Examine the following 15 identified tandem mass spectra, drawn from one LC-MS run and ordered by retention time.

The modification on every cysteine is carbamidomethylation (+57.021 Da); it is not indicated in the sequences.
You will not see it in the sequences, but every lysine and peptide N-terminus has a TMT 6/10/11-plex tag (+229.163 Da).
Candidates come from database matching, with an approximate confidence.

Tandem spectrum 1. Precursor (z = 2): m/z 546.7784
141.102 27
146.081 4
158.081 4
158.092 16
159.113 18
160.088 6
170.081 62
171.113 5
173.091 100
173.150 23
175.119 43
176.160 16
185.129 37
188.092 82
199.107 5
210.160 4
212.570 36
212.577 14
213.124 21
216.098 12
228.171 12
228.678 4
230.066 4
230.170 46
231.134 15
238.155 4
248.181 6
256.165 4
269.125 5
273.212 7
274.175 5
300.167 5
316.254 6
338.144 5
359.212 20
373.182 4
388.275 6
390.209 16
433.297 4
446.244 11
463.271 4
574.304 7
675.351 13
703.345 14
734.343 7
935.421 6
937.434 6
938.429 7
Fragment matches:
y1 +R	175.119
y3 +SQ	390.209
y6 +SQE	734.343
b1 +E	359.212
b2 +S	446.244
b3 +Q	574.304
b4 +E	703.345
y1-NH3	158.092
y3-NH3	373.182
a4	675.351
tag ion	230.170
Potential peptides:
1) ESQESQR, 0.90
Mods: only the fixed ones

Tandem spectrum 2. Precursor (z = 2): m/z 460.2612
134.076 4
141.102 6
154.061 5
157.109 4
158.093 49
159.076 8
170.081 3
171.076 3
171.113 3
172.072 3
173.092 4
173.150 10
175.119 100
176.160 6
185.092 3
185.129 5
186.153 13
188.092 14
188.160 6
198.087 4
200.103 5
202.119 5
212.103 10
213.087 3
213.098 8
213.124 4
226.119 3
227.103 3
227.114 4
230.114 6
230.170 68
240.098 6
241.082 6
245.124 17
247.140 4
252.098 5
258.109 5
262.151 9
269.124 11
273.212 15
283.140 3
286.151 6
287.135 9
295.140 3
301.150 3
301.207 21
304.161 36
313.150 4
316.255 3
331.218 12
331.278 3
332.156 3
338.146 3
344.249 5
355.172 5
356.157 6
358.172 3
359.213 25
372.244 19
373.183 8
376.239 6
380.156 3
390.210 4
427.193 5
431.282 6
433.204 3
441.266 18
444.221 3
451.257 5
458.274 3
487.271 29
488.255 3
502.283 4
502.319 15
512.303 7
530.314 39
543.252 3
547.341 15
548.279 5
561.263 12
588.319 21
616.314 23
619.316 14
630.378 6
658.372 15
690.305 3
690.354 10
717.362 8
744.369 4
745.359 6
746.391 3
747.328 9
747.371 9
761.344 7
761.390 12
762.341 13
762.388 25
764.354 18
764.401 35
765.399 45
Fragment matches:
y1 +R	175.119
y2 +S	262.151
y3 +Q	390.210
y5 +SA	548.279
y6 +A	619.316
b1 +A	301.207
b2 +A	372.244
b4 +SA	530.314
b5 +Q	658.372
y1-H2O	157.109
y1-NH3	158.093
y2-NH3	245.124
y3-NH3	373.183
y4-NH3	444.221
b3-H2O	441.266
b4-H2O	512.303
a1	273.212
a2	344.249
a3	431.282
a4	502.319
a5	630.378
prec-H2O 2+	451.257
int. ASA-H2O	212.103
int. ASA	230.114
int. SAQ-H2O	269.124
int. SAQ	287.135
int. ASAQ	358.172
tag ion	230.170
Potential peptides:
1) AASAQSR, 0.95
Mods: only the fixed ones

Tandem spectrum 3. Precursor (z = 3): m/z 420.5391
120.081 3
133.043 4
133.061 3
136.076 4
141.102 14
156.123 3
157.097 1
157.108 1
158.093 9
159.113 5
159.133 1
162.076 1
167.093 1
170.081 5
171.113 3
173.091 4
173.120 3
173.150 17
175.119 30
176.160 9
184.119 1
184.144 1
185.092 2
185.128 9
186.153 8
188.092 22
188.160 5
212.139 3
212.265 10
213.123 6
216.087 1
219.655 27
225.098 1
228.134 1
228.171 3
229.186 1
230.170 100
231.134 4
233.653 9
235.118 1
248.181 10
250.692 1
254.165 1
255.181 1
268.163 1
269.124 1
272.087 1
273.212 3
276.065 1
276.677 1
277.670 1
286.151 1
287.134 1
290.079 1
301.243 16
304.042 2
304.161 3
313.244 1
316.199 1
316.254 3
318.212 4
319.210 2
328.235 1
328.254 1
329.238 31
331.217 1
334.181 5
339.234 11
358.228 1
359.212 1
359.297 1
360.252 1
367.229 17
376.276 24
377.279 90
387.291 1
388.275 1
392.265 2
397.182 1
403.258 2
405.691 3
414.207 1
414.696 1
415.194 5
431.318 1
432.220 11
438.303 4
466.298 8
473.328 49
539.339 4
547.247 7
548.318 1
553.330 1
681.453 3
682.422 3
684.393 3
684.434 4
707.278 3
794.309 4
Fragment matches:
y1 +R	175.119
y2 +E	304.161
y3 +Q	432.220
y4 +D	547.247
y5 +C	707.278
y6 +S	794.309
b1 +V	329.238
b2 +H	466.298
b2 2+	233.653
b3 +S	553.330
b5 2+ +CD	414.696
y1-H2O	157.108
y1-NH3	158.093
y2-H2O	286.151
y2-NH3	287.134
y3-H2O	414.207
y3-NH3	415.194
b3-H2O 2+	268.163
b5-H2O 2+	405.691
a1	301.243
a2	438.303
C(cam) immonium	133.043
tag ion	230.170
Potential peptides:
1) VHSCDQER, 0.99
Mods: only the fixed ones

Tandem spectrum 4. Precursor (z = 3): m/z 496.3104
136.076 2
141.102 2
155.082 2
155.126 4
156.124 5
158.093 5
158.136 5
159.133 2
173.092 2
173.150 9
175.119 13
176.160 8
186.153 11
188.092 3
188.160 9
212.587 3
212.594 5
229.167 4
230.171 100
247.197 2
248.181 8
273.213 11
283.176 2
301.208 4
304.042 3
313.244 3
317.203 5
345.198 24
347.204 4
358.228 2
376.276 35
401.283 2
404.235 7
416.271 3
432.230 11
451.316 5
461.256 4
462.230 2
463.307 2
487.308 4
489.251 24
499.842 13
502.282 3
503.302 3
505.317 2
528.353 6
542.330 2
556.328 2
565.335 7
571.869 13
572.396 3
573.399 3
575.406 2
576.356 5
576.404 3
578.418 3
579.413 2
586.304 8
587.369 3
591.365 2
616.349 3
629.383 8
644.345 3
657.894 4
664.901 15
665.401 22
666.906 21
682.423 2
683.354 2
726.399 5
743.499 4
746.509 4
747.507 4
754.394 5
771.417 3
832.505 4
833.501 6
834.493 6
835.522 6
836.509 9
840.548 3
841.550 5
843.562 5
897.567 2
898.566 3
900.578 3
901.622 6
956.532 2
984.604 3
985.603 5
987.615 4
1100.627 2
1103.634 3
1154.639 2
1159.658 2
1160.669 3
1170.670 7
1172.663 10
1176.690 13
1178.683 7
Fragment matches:
y1 +K	376.276
y4 +PAK	901.622
y4 2+	451.316
y5 2+ +P	499.842
y6 2+ +G	528.353
y7 2+ +S	571.869
b1 +D	345.198
b2 +S	432.230
b3 +G	489.251
b4 +P	586.304
b5 +P	683.354
b6 +A	754.394
b7 2+ +K	556.328
a1	317.203
a2	404.235
a3	461.256
a6	726.399
tag ion	230.171
Potential peptides:
1) DSGPPAKK, 0.99
Mods: only the fixed ones

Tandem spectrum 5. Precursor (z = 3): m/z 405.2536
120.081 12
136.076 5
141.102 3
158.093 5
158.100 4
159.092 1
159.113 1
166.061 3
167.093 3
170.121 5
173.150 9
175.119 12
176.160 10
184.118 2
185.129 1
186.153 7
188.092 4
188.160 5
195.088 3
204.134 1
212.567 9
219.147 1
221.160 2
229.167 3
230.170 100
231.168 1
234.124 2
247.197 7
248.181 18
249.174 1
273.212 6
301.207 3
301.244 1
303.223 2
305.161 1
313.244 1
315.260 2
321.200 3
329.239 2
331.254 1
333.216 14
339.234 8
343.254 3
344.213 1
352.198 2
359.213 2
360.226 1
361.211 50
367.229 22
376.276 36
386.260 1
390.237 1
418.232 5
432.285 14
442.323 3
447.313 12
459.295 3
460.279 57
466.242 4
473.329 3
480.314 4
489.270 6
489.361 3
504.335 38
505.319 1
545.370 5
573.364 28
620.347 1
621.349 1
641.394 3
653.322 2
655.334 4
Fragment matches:
y1 +K	376.276
y2 +A	447.313
y3 +G	504.335
y4 +H	641.394
y4 2+	321.200
b1 +M	361.211
b2 +V	460.279
b3 +L	573.364
a1	333.216
a2	432.285
a3	545.370
int. HG-CO	167.093
int. HG	195.088
tag ion	230.170
Potential peptides:
1) MVLHGAK, 0.99
Mods: only the fixed ones

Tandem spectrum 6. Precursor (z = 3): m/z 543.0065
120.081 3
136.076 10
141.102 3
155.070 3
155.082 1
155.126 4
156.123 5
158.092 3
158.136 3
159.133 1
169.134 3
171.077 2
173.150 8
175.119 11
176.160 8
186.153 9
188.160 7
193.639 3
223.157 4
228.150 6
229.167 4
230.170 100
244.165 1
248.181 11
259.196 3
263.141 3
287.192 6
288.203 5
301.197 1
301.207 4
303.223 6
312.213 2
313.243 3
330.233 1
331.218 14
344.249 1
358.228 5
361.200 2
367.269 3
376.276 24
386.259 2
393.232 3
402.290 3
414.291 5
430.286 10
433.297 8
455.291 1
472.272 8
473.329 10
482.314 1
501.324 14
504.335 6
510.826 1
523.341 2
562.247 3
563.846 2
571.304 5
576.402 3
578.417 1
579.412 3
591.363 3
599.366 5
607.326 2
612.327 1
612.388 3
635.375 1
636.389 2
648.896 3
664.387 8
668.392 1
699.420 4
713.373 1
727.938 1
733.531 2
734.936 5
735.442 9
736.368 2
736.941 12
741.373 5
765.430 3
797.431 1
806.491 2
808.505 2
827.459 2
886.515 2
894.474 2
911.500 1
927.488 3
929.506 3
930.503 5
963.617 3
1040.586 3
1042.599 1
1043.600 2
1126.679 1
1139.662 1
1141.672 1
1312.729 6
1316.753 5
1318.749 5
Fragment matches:
y1 +K	376.276
y2 +K	733.531
y2 2+	367.269
y4 +TE	963.617
y4 2+	482.314
y5 +Y	1126.679
y5 2+	563.846
y6 2+ +A	599.366
y7 2+ +V	648.896
b1 +T	331.218
b2 +V	430.286
b3 +A	501.324
b4 +Y	664.387
b5 +T	765.430
b6 +E	894.474
a1	303.223
a2	402.290
a3	473.329
a4	636.389
Y immonium	136.076
tag ion	230.170
Potential peptides:
1) TVAYTEKK, 0.99
Mods: only the fixed ones

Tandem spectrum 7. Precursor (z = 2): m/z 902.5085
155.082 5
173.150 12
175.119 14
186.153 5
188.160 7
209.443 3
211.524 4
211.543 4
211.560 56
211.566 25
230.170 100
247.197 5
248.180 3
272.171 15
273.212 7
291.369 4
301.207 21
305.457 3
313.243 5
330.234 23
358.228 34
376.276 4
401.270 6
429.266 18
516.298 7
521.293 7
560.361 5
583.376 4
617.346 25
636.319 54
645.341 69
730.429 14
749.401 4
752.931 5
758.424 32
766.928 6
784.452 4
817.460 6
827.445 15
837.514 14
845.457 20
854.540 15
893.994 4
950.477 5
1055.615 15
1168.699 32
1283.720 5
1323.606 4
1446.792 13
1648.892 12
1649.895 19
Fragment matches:
y1 +R	175.119
y2 +P	272.171
y5 +PQK	854.540
y7 +SN	1055.615
y8 +I	1168.699
y9 +D	1283.720
y10 +Y	1446.792
b1 +Q	358.228
b2 +Y	521.293
b3 +D	636.319
b4 +I	749.401
b6 +SN	950.477
b9 2+ +PQK	766.928
y5-NH3	837.514
a1	330.234
prec-NH3 2+	893.994
int. PQK	583.376
tag ion	230.170
Potential peptides:
1) QYDISNPQKPR, 0.99
Mods: only the fixed ones

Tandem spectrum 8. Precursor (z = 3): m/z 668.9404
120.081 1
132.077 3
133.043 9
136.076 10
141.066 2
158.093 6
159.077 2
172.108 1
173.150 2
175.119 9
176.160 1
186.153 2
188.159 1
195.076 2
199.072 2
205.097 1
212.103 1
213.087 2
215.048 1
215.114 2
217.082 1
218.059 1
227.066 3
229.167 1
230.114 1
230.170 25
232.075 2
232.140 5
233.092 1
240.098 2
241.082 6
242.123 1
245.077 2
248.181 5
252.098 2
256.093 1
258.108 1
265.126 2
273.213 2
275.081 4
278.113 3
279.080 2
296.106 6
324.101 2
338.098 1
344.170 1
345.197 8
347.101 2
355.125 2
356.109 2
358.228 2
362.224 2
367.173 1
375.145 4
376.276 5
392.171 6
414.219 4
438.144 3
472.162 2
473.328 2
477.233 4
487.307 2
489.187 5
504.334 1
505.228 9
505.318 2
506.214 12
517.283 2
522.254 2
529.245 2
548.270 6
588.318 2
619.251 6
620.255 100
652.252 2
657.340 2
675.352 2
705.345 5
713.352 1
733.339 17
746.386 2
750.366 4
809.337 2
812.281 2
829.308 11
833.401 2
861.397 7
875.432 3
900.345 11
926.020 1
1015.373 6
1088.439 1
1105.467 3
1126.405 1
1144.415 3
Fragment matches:
y1 +R	175.119
y2 +G	232.140
y3 +C	392.171
y4 +N	506.214
y6 +CY	829.308
y7 +A	900.345
y8 +D	1015.373
y9 +E	1144.415
b1 +D	345.197
b2 +C	505.228
b3 +D	620.255
b4 +L	733.339
b5 +Q	861.397
b7 +ED	1105.467
y1-NH3	158.093
y2-NH3	215.114
y3-NH3	375.145
y4-NH3	489.187
y5-NH3	652.252
y6-NH3	812.281
y9-H2O	1126.405
b7-NH3	1088.439
a2	477.233
a4	705.345
a5	833.401
int. ED-CO	217.082
int. CG	218.059
int. ED-H2O	227.066
int. QE-CO	230.114
int. AC	232.075
int. QE-H2O	240.098
int. ED	245.077
int. QE	258.108
int. NC	275.081
int. YN	278.113
int. CY-CO	296.106
int. CY	324.101
int. DAC	347.101
int. CYN	438.144
C(cam) immonium	133.043
Y immonium	136.076
tag ion	230.170
Potential peptides:
1) DCDLQEDACYNCGR, 0.99
Mods: only the fixed ones

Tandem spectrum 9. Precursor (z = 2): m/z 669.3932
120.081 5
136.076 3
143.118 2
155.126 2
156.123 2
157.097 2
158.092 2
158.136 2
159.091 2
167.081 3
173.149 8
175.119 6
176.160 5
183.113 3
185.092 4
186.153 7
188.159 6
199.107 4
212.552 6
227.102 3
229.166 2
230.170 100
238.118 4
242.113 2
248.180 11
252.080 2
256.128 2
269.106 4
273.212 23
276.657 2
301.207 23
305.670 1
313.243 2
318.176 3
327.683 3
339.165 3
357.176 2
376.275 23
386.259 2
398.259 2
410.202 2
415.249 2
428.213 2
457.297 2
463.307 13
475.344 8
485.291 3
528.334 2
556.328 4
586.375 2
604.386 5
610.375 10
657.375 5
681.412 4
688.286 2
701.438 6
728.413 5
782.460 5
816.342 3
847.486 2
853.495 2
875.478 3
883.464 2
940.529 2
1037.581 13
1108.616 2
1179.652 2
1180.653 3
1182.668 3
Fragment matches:
y1 +K	376.275
y2 +S	463.307
y3 +F	610.375
y4 +A	681.412
y5 +T	782.460
y6 +A	853.495
y7 +S	940.529
y8 +P	1037.581
b1 +A	301.207
b2 +P	398.259
b3 +S	485.291
b4 +A	556.328
b5 +T	657.375
b6 +A	728.413
b7 +F	875.478
a1	273.212
a3	457.297
a4	528.334
a7	847.486
int. PSA-H2O	238.118
int. PSA	256.128
int. PSAT	357.176
int. PSATA	428.213
F immonium	120.081
tag ion	230.170
Potential peptides:
1) APSATAFSK, 0.99
Mods: only the fixed ones

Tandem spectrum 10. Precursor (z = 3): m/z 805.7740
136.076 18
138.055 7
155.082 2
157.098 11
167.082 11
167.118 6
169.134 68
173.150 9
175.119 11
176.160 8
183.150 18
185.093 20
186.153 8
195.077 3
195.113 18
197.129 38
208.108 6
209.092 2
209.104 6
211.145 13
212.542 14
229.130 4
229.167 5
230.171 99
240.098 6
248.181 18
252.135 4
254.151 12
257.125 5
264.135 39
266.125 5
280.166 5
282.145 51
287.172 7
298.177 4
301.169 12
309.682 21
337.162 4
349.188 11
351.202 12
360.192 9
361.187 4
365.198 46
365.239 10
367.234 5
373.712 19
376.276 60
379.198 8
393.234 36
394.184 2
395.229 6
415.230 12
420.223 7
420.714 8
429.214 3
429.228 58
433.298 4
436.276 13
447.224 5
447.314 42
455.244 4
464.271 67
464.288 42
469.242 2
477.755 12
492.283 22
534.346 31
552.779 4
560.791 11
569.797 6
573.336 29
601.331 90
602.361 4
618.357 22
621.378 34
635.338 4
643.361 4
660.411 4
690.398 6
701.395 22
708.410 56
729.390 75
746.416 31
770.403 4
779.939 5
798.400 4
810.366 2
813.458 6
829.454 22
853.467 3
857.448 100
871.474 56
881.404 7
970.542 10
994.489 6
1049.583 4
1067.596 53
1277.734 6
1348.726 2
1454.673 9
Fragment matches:
y1 +K	376.276
y2 +A	447.314
y3 +S	534.346
y4 +S	621.378
y5 +S	708.410
y6 +Y	871.474
y7 +V	970.542
y8 +P	1067.596
y10 +PL	1277.734
y13 2+ +PPS	779.939
b1 +Y	393.234
b2 +A	464.271
b3 +H	601.331
b3 2+	301.169
b4 +Q	729.390
b4 2+	365.198
b5 +Q	857.448
b5 2+	429.228
b6 2+ +P	477.755
b8 2+ +PS	569.797
b10 +PL	1348.726
y5-H2O	690.398
y6-H2O	853.467
y8-H2O	1049.583
b5-H2O 2+	420.223
b5-NH3 2+	420.714
b6-NH3 2+	469.242
b8-H2O 2+	560.791
a1	365.239
a2	436.276
a3	573.336
a4	701.395
a5	829.454
int. PS-CO	157.098
int. PS-H2O	167.082
int. PP-CO	167.118
int. PV-CO	169.134
int. PL-CO	183.150
int. PS	185.093
int. PP	195.113
int. PV	197.129
int. AH	209.104
int. PL	211.145
int. QQ-CO	229.130
int. QQ	257.125
int. PPS-H2O	264.135
int. HQ	266.125
int. SPL-H2O	280.166
int. PPS	282.145
int. SPL	298.177
int. AHQ	337.162
int. PVY	360.192
int. PPSP	379.198
int. HQQ	394.184
int. PSPL	395.229
int. PVYS	447.224
int. PPSPL	492.283
Y immonium	136.076
tag ion	230.171
Potential peptides:
1) YAHQQPPSPLPVYSSSAK, 0.99
Mods: only the fixed ones

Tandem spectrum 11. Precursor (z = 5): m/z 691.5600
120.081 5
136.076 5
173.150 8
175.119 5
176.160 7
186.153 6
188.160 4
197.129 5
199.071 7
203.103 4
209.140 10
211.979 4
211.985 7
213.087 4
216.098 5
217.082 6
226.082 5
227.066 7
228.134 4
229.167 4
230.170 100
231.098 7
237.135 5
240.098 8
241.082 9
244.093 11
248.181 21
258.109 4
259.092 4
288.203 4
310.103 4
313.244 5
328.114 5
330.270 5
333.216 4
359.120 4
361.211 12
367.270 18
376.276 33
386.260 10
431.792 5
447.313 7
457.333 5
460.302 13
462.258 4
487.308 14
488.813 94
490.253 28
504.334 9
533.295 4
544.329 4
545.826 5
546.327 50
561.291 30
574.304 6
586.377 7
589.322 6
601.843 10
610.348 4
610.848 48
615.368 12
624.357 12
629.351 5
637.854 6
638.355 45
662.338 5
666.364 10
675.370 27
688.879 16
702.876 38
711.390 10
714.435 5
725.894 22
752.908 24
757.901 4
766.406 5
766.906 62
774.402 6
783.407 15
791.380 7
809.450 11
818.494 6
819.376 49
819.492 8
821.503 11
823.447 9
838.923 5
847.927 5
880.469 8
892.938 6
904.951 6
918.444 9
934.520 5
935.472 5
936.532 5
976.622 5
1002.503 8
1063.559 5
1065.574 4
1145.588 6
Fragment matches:
y1 +K	376.276
y2 2+ +K	367.270
y3 2+ +E	431.792
y4 2+ +G	460.302
y5 +G	976.622
y5 2+	488.813
y6 2+ +D	546.327
y7 2+ +E	610.848
y8 2+ +E	675.370
y9 2+ +T	725.894
y10 2+ +D	783.407
y11 2+ +E	847.927
y12 2+ +N	904.951
b1 +M	361.211
b2 +E	490.253
b3 +A	561.291
b5 +EE	819.376
b6 +V	918.444
b7 2+ +K	638.355
b8 2+ +E	702.876
b9 2+ +Q	766.906
b10 2+ +I	823.447
b11 2+ +N	880.469
b13 2+ +ED	1002.503
y7-H2O 2+	601.843
y8-H2O 2+	666.364
y10-H2O 2+	774.402
y11-H2O 2+	838.923
b7-H2O 2+	629.351
b9-H2O 2+	757.901
a1	333.216
a2	462.258
a3	533.295
a5	791.380
int. DT-H2O	199.071
int. TE-CO	203.103
int. TE-H2O	213.087
int. NE-CO	216.098
int. DT	217.082
int. NE-H2O	226.082
int. IN	228.134
int. TE	231.098
int. EQ-H2O	240.098
int. EE-H2O	241.082
int. NE	244.093
int. EQ	258.109
int. EE	259.092
int. NED	359.120
int. VK	457.333
int. KE	487.308
int. GEK	544.329
int. EVK	586.377
int. KEQ	615.368
int. VKEQ	714.435
tag ion	230.170
Potential peptides:
1) MEAEEVKEQINEDTEEDGGEKK, 0.99
Mods: only the fixed ones

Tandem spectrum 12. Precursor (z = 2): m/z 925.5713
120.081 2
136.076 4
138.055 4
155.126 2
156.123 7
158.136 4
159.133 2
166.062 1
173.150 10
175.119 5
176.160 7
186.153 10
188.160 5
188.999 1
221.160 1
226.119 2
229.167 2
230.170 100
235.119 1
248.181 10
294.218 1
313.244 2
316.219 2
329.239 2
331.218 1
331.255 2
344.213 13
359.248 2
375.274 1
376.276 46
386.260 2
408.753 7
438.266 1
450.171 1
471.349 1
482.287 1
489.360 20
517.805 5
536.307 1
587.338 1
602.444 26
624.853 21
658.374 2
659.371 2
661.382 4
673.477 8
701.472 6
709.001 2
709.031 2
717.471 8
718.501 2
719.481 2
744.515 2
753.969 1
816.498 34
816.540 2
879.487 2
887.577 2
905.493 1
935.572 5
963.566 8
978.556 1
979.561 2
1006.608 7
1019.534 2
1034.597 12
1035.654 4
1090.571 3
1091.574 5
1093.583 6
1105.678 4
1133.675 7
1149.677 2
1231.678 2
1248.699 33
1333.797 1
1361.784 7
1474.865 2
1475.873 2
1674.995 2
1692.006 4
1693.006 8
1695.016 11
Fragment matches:
y1 +K	376.276
y2 +I	489.360
y3 +I	602.444
y4 +D	717.471
y5 +V	816.540
y6 +A	887.577
y8 +DF	1149.677
y9 2+ +K	753.969
b1 +N	344.213
b2 +K	701.472
b3 +D	816.498
b4 +F	963.566
b5 +A	1034.597
b5 2+	517.805
b6 +V	1133.675
b7 +D	1248.699
b7 2+	624.853
b8 +I	1361.784
b9 +I	1474.865
y1-NH3	359.248
y2-H2O	471.349
b7-NH3	1231.678
a1	316.219
a2	673.477
a4	935.572
a5	1006.608
a6	1105.678
a8	1333.797
F immonium	120.081
tag ion	230.170
b9 iso1	1475.873
Potential peptides:
1) NKDFAVDIIK, 0.99
Mods: only the fixed ones

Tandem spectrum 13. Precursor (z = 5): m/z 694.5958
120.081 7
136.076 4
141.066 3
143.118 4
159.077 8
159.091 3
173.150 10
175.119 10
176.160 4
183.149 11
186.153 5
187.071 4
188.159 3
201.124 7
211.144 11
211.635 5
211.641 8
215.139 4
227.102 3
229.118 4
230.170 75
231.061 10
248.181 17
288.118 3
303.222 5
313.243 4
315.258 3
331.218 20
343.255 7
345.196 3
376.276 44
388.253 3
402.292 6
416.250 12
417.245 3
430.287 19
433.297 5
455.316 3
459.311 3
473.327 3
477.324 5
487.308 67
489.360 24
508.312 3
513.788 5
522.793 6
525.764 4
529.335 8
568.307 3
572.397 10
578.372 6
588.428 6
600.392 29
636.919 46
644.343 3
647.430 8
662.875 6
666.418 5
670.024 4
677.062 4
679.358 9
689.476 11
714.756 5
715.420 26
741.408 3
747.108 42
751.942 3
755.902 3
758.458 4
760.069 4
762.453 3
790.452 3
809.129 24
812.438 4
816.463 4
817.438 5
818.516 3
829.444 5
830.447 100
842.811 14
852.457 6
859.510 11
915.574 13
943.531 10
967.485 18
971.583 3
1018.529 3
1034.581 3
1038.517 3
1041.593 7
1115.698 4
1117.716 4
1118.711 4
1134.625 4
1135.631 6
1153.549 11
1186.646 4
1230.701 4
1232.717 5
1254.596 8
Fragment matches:
y1 +K	376.276
y2 +I	489.360
y3 +V	588.428
y4 +T	689.476
y5 +E	818.516
y6 +P	915.574
y7 2+ +K	636.919
y9 2+ +DD	751.942
y10 2+ +E	816.463
y13 3+ +IQR	677.062
y14 3+ +L	714.756
y15 3+ +P	747.108
y17 3+ +GE	809.129
y18 3+ +T	842.811
b1 +T	331.218
b2 +V	430.287
b3 +G	487.308
b4 +I	600.392
b5 +D	715.420
b6 +D	830.447
b7 +L	943.531
b6-H2O	812.438
a1	303.222
a2	402.292
a3	459.311
a4	572.397
int. TG-H2O	141.066
int. TG	159.077
int. PL-CO	183.149
int. GE	187.071
int. TV	201.124
int. PL	211.144
int. LT	215.139
int. EP	227.102
int. ID	229.118
int. DD	231.061
int. TGE	288.118
int. KP	455.316
tag ion	230.170
Potential peptides:
1) TVGIDDLTGEPLIQREDDKPETVIK, 0.99
Mods: only the fixed ones

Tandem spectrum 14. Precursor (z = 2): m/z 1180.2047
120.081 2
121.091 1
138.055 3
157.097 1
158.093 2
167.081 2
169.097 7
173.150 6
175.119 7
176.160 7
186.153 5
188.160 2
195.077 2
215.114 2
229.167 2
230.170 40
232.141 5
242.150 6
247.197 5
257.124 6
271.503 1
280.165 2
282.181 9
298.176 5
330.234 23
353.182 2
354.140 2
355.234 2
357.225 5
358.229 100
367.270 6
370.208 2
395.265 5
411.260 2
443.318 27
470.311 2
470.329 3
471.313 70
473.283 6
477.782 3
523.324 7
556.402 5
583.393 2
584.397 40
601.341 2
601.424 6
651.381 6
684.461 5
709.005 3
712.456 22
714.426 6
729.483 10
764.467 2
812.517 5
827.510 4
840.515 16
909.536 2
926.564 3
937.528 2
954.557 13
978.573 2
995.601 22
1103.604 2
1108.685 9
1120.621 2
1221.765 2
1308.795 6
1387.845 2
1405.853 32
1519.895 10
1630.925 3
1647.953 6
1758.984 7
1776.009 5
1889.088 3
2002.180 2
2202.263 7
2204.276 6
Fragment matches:
y1 +R	175.119
y2 +G	232.141
y4 +QI	473.283
y5 +Q	601.341
y6 +L	714.426
y7 +L	827.510
y9 +PA	995.601
y10 +L	1108.685
y11 +L	1221.765
y12 +S	1308.795
y13 +P	1405.853
y14 +N	1519.895
y15 +Q	1647.953
y16 +Q	1776.009
y17 +I	1889.088
y18 +I	2002.180
b1 +Q	358.229
b2 +I	471.313
b3 +I	584.397
b4 +Q	712.456
b5 +Q	840.515
b6 +N	954.557
y1-NH3	158.093
y2-NH3	215.114
y9-NH3	978.573
y13-H2O	1387.845
y15-NH3	1630.925
y16-NH3	1758.984
b6-NH3	937.528
b8-H2O	1120.621
a1	330.234
a2	443.318
a3	556.402
a4	684.461
a5	812.517
a6	926.564
int. PA	169.097
int. IQ	242.150
int. QQ	257.124
int. PSL-H2O	280.165
int. LPA	282.181
int. PSL	298.176
int. IIQ	355.234
int. IQQ	370.208
int. LLPA	395.265
int. PSLL	411.260
int. PALLQ	523.324
int. PALLQQ	651.381
tag ion	230.170
Potential peptides:
1) QIIQQNPSLLPALLQQIGR, 0.99
Mods: only the fixed ones

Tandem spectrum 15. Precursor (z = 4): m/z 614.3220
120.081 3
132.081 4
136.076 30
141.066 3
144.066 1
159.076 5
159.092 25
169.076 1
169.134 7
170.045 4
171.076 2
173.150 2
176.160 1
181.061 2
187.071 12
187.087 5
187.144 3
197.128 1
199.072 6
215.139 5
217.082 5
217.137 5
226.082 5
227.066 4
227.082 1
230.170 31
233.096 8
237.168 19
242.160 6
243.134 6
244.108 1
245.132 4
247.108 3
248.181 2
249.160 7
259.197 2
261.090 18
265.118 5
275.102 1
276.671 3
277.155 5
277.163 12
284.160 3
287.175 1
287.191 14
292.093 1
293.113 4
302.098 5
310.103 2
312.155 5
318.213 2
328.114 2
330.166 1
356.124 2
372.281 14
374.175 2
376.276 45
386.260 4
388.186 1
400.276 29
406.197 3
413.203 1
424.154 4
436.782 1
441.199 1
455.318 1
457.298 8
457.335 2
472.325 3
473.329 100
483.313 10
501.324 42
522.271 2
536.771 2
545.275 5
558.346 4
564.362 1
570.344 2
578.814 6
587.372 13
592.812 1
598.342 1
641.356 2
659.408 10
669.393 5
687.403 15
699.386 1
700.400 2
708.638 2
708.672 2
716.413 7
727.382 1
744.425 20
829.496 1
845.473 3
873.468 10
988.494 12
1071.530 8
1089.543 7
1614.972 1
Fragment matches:
y1 +K	376.276
y2 +P	473.329
y2 2+	237.168
y3 +N	587.372
y4 +E	716.413
y5 +L	829.496
b1 +G	287.191
b2 +I	400.276
b3 +T	501.324
b4 +W	687.403
b5 +G	744.425
b6 +E	873.468
b7 +D	988.494
b8 +T	1089.543
y2-H2O	455.318
y3-NH3	570.344
y4-NH3	699.386
b3-H2O	483.313
b4-H2O	669.393
b8-H2O	1071.530
a1	259.197
a2	372.281
a4	659.408
a6	845.473
int. GE-CO	159.076
int. GE	187.071
int. IT-CO	187.144
int. IT-H2O	197.128
int. DT-H2O	199.072
int. IT	215.139
int. DT	217.082
int. LM-CO	217.137
int. ME-CO	233.096
int. LE	243.134
int. WG	244.108
int. LM	245.132
int. YL-CO	249.160
int. ME	261.090
int. EY-CO	265.118
int. EY-H2O	275.102
int. YL	277.155
int. EY	293.113
int. GED	302.098
int. DTL-H2O	312.155
int. DTL	330.166
int. LME	374.175
int. EYL-H2O	388.186
int. EYL	406.197
int. MEY	424.154
Y immonium	136.076
W immonium	159.092
tag ion	230.170
Potential peptides:
1) GITWGEDTLMEYLENPK, 0.99
Mods: only the fixed ones

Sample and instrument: The sample was obtained from Mus musculus. Sample conditions: material: liver. The peptides result from digestion with trypsin. Instrument of acquisition: Q Exactive HF.